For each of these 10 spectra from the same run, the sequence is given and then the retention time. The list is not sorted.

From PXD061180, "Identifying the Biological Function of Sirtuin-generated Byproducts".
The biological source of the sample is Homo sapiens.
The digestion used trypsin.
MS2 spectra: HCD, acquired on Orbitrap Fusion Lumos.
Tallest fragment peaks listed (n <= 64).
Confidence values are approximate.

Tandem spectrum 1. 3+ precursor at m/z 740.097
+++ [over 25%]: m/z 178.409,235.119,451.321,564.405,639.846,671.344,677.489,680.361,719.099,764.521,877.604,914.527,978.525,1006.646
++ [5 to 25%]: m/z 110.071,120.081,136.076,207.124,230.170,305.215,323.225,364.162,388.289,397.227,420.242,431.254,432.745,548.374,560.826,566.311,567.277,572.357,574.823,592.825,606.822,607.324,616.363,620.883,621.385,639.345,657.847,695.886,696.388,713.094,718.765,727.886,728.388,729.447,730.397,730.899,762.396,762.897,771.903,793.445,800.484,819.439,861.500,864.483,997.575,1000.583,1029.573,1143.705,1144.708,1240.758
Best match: (+304.21)-DM(+15.99)LLANPHELSLLK(+304.21)
Conf.: 0.99
Other contenders: n/a
Ions assigned:
  110.07 H immonium
  207.12 int PH-CO
  235.12 int PH
  305.22 intact tag
  364.16 int PHE
  420.24 b1
  451.32 y1
  564.41 y2
  567.28 b2
  572.36 y7++
  606.82 b8++
  607.32 b8++ iso1
  616.36 b3-CH4SO
  620.88 y8++
  621.39 y8++ iso1
  671.34 b9++
  677.49 y3
  680.36 b3
  718.77 precursor-CH4SO+++
  727.89 b10++
  728.39 b10++ iso1
  729.45 b4-CH4SO
  762.40 b11-H2O++
  762.90 b11-H2O++ iso1
  764.52 y4
  793.45 b4
  800.48 b5-CH4SO
  864.48 b5
  877.60 y5
  914.53 b6-CH4SO
  978.53 b6
  1006.65 y6
  1143.71 y7
  1144.71 y7 iso1
  1240.76 y8
tR = 71.5 min

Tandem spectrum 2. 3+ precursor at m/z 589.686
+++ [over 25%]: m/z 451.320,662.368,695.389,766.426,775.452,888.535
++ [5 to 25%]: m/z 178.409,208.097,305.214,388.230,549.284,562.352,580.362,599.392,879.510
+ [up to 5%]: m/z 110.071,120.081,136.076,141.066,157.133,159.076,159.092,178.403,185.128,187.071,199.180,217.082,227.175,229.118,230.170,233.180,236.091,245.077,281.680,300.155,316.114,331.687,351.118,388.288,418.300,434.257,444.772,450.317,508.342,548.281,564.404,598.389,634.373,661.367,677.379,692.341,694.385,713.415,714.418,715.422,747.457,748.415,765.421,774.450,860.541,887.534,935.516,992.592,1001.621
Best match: (+304.21)-EDILLLADEK(+304.21)
Conf.: 0.99
Other contenders: n/a
Ions assigned:
  157.13 int LA-CO
  159.08 int AD-CO
  185.13 int LA
  187.07 int AD
  199.18 int IL-CO
  217.08 int DE-CO
  227.18 int IL
  229.12 int DI
  245.08 int DE
  281.68 y2-H2O++
  300.16 int LAD
  305.21 intact tag
  316.11 int ADE
  434.26 b1
  451.32 y1
  549.28 b2
  562.35 y2-H2O
  580.36 y2
  634.37 a3
  662.37 b3
  677.38 y3-H2O
  695.39 y3
  747.46 a4
  748.42 y4-H2O
  766.43 y4
  775.45 b4
  860.54 a5
  879.51 y5
  888.54 b5
  992.59 y6
  1001.62 b6
tR = 76.4 min

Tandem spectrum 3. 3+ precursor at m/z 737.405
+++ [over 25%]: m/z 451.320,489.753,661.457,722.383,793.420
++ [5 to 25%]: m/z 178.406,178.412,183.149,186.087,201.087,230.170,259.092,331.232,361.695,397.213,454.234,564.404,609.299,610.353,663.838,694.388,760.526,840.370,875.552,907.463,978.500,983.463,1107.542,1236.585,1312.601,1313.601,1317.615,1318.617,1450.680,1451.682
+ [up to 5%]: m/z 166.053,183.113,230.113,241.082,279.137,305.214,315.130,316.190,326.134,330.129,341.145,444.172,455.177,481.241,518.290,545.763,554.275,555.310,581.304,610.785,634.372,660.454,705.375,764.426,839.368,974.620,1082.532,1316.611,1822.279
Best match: (+304.21)-GSC(+57.02)IANAEEVDVPIK(+304.21)
Conf.: 0.99
Other contenders: n/a
Ions assigned:
  186.09 int AN
  201.09 int AE
  241.08 int EE-H2O
  259.09 int EE
  305.21 intact tag
  315.13 int NAE
  330.13 int AEE
  331.23 y3++
  444.17 int NAEE
  451.32 y1
  564.40 y2
  581.30 a3
  609.30 b3
  661.46 y3
  694.39 a4
  722.38 b4
  760.53 y4
  793.42 b5
  875.55 y5
  907.46 b6
  974.62 y6
  978.50 b7
  1107.54 b8
  1236.59 b9
  1318.62 b10-NH3
  1450.68 b11
  1451.68 b11 iso1
tR = 48.5 min

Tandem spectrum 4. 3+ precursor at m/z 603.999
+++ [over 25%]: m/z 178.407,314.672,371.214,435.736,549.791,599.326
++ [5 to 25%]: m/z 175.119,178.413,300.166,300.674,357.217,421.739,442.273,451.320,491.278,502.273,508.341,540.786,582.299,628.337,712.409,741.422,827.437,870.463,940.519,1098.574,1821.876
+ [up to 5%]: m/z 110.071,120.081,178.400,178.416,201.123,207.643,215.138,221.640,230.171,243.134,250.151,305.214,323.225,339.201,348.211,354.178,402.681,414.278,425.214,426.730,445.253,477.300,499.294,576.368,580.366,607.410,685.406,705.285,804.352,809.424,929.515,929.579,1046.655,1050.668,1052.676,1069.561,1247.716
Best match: (+304.21)-HGELELDIPGAQAR
Conf.: 0.99
Other contenders: n/a
Ions assigned:
  110.07 H immonium
  175.12 y1
  215.14 int EL-CO
  221.64 b1++
  243.13 int EL
  250.15 b2++
  300.17 y6++
  305.21 intact tag
  314.67 b3++
  339.20 int IPGA
  354.18 int PGAQ
  371.21 b4++
  414.28 a1
  425.21 int PGAQA
  426.73 b5-H2O++
  435.74 b5++
  442.27 b1
  445.25 y4
  499.29 b2
  502.27 y5
  540.79 b7-H2O++
  549.79 b7++
  582.30 y6-NH3
  599.33 y6
  628.34 b3
  712.41 y7
  741.42 b4
  809.42 y8-H2O
  827.44 y8
  870.46 b5
  940.52 y9
  1069.56 y10
  1098.57 b7
tR = 34.3 min

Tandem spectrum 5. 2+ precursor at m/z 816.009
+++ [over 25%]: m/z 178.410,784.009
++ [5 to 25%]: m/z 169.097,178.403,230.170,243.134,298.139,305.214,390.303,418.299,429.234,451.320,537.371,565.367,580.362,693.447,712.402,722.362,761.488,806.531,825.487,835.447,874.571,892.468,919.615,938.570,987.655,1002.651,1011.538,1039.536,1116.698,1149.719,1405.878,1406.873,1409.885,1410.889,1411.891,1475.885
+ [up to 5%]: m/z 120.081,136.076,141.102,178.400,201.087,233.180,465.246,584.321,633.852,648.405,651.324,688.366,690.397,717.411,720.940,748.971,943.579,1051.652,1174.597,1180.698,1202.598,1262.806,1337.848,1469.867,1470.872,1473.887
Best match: (+304.21)-LFM(+15.99)LLLEK(+304.21)
Conf.: 0.99
Other contenders: n/a
Ions assigned:
  120.08 F immonium
  305.21 intact tag
  390.30 a1
  418.30 b1
  451.32 y1
  537.37 a2
  565.37 b2
  580.36 y2
  648.41 b3-CH4SO
  693.45 y3
  712.40 b3
  761.49 b4-CH4SO
  784.01 precursor-CH4SO++
  806.53 y4
  825.49 b4
  874.57 b5-CH4SO
  919.62 y5
  938.57 b5
  987.66 b6-CH4SO
  1002.65 y6-CH4SO
  1051.65 b6
  1116.70 b7-CH4SO
  1149.72 y7-CH4SO
  1180.70 b7
tR = 84.7 min

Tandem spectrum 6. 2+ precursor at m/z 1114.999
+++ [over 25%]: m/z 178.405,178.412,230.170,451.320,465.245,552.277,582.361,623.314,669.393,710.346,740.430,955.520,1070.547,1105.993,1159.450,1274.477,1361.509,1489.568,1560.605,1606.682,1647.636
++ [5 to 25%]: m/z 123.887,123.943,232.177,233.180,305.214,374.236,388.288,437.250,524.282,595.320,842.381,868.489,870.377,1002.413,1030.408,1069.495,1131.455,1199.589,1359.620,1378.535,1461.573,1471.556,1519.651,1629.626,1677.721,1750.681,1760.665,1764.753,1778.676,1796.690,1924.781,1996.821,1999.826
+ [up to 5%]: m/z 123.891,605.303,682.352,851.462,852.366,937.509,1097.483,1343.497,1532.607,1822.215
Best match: (+304.21)-C(+57.02)SASC(+57.02)C(+57.02)EDSQASMK(+304.21)
Conf.: 0.99
Other contenders: n/a
Ions assigned:
  305.21 intact tag
  437.25 a1
  451.32 y1
  465.25 b1
  524.28 a2
  552.28 b2
  582.36 y2
  595.32 a3
  605.30 b3-H2O
  623.31 b3
  669.39 y3
  682.35 a4
  710.35 b4
  740.43 y4
  842.38 a5
  851.46 y5-NH3
  852.37 b5-H2O
  868.49 y5
  870.38 b5
  937.51 y6-H2O
  955.52 y6
  1002.41 a6
  1030.41 b6
  1070.55 y7
  1105.99 precursor-H2O++
  1131.46 a7
  1159.45 b7
  1199.59 y8
  1274.48 b8
  1343.50 b9-H2O
  1359.62 y9
  1361.51 b9
  1461.57 a10
  1471.56 b10-H2O
  1489.57 b10
  1519.65 y10
  1532.61 a11
  1560.61 b11
  1606.68 y11
  1629.63 b12-H2O
  1647.64 b12
  1677.72 y12
  1750.68 a13
  1760.67 b13-H2O
  1764.75 y13
  1778.68 b13
tR = 10.7 min

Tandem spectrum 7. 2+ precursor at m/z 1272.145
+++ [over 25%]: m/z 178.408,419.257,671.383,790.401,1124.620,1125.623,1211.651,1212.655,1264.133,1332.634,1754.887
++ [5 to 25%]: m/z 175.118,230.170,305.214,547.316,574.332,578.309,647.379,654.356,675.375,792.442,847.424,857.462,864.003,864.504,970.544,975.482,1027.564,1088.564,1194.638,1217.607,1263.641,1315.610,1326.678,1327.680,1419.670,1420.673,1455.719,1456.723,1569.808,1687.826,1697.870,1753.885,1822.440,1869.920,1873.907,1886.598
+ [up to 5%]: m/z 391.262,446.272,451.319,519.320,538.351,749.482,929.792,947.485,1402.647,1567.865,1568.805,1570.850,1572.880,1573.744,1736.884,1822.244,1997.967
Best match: (+304.21)-NQQDGQLEDSPGLWPGAGTIR
Conf.: 0.99
Other contenders: n/a
Ions assigned:
  175.12 y1
  305.21 intact tag
  391.26 a1
  419.26 b1
  446.27 y4
  519.32 a2
  547.32 b2
  574.33 y6
  647.38 a3
  654.36 y7-NH3
  671.38 y7
  675.38 b3
  790.40 b4
  847.42 b5
  857.46 y8
  947.49 a6
  970.54 y9
  975.48 b6
  1027.56 y10
  1088.56 b7
  1124.62 y11
  1125.62 y11 iso1
  1211.65 y12
  1212.66 y12 iso1
  1217.61 b8
  1315.61 b9-NH3
  1326.68 y13
  1327.68 y13 iso1
  1332.63 b9
  1402.65 b10-NH3
  1419.67 b10
  1420.67 b10 iso1
  1455.72 y14
  1568.81 y15
  1573.74 b12
  1753.89 y17
tR = 49.9 min

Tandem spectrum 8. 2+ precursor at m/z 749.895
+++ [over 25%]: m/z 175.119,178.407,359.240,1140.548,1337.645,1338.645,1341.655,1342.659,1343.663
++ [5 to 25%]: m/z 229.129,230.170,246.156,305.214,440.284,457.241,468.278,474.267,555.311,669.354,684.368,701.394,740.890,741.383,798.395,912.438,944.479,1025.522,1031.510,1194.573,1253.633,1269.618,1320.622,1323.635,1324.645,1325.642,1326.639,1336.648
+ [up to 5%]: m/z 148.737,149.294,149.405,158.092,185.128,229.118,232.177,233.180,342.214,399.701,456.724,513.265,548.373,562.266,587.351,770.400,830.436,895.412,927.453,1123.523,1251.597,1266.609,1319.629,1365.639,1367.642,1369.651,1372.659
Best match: (+304.21)-YSNENLDLAR
Conf.: 0.99
Other contenders: n/a
Ions assigned:
  158.09 y1-NH3
  175.12 y1
  229.13 y2-NH3
  246.16 y2
  305.21 intact tag
  342.21 y3-NH3
  359.24 y3
  440.28 a1
  457.24 y4-NH3
  468.28 b1
  474.27 y4
  555.31 b2
  587.35 y5
  669.35 b3
  684.37 y6-NH3
  701.39 y6
  740.89 precursor-H2O++
  741.38 precursor-NH3++
  770.40 a4
  798.40 b4
  830.44 y7
  895.41 b5-NH3
  912.44 b5
  927.45 y8-NH3
  944.48 y8
  1025.52 b6
  1031.51 y9
  1123.52 b7-NH3
  1140.55 b7
  1253.63 b8
tR = 20.1 min

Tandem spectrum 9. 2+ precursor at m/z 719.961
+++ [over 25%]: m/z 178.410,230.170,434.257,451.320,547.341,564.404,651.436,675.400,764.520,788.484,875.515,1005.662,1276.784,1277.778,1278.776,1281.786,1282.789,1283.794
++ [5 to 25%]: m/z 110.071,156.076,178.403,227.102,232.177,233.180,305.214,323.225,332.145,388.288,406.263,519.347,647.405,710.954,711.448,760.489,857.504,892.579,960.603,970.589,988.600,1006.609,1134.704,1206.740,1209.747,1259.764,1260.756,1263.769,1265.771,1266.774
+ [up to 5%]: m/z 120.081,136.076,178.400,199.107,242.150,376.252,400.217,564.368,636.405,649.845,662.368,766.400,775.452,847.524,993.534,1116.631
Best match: (+304.21)-ELQISLK(+304.21)
Conf.: 0.99
Other contenders: n/a
Ions assigned:
  242.15 int LQ
  305.21 intact tag
  406.26 a1
  434.26 b1
  451.32 y1
  519.35 a2
  547.34 b2
  564.40 y2
  647.41 a3
  651.44 y3
  675.40 b3
  710.95 precursor-H2O++
  711.45 precursor-NH3++
  760.49 a4
  764.52 y4
  788.48 b4
  847.52 a5
  857.50 b5-H2O
  875.52 b5
  892.58 y5
  960.60 a6
  970.59 b6-H2O
  988.60 b6
  1005.66 y6
tR = 51.2 min

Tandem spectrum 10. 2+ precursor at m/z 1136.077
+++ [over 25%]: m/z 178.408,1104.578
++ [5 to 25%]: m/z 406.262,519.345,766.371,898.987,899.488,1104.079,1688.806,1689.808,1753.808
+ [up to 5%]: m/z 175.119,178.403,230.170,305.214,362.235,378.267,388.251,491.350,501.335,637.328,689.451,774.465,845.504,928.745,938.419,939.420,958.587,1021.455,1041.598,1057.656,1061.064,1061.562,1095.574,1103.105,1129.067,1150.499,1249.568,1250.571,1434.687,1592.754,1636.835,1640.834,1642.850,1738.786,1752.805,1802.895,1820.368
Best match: (+304.21)-TIPGTALVEM(+15.99)GDEYAVER
Conf.: 0.99
Other contenders: n/a
Ions assigned:
  175.12 y1
  305.21 intact tag
  378.27 a1
  406.26 b1
  491.35 a2
  501.34 b2-H2O
  519.35 b2
  637.33 y5
  766.37 y6
  774.47 b5
  845.50 b6
  938.42 y8
  939.42 y8 iso1
  958.59 b7
  1021.46 y9-CH4SO
  1057.66 b8
  1104.08 precursor-CH4SO++
  1150.50 y10-CH4SO
  1249.57 y11-CH4SO
  1250.57 y11-CH4SO iso1
  1688.81 y16-CH4SO
  1752.81 y16
tR = 54.1 min